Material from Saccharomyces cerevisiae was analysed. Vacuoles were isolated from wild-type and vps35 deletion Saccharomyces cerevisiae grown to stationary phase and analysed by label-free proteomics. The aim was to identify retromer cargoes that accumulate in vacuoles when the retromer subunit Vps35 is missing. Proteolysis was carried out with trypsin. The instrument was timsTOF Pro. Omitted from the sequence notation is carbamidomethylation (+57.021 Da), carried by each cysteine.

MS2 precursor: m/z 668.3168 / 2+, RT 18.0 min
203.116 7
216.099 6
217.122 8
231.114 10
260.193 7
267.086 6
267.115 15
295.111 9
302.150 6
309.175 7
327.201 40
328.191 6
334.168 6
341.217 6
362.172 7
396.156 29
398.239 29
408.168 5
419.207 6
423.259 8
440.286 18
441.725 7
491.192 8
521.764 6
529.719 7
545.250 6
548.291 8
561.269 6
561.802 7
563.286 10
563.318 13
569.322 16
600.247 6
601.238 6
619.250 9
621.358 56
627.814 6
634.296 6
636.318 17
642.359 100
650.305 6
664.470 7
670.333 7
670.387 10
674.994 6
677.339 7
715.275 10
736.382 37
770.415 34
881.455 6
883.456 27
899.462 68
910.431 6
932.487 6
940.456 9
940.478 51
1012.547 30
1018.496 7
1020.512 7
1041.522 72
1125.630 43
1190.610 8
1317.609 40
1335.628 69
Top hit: M[Oxidation]FTGFDPTYIK
Estimated confidence: 99%
Formula: C63H90N12O18S
Calculated monoisotopic mass: 1334.6217 Da
Error: -2.0 ppm
Matched intensity: 39%
Cleavages seen: 7 of 10
Protein's organism: Saccharomyces cerevisiae
Neutral mass: 1334.619 Da
Order not fixed by the main ion series: M1-F2, P7-T8, I10-K11
Marked peaks: [(1041.522, "y9"), (1335.628, "precursor"), (621.358, "y5"), (940.478, "y8"), (736.382, "y6"), (396.156, "b3"), (883.456, "y7"), (636.318, "precursor-64^2"), (267.115, "a2"), (715.275, "b6"), (231.114, "b2-64"), (295.111, "b2"), (423.259, "y3"), (362.172, "int(PTY)"), (260.193, "y2"), (600.247, "b5")]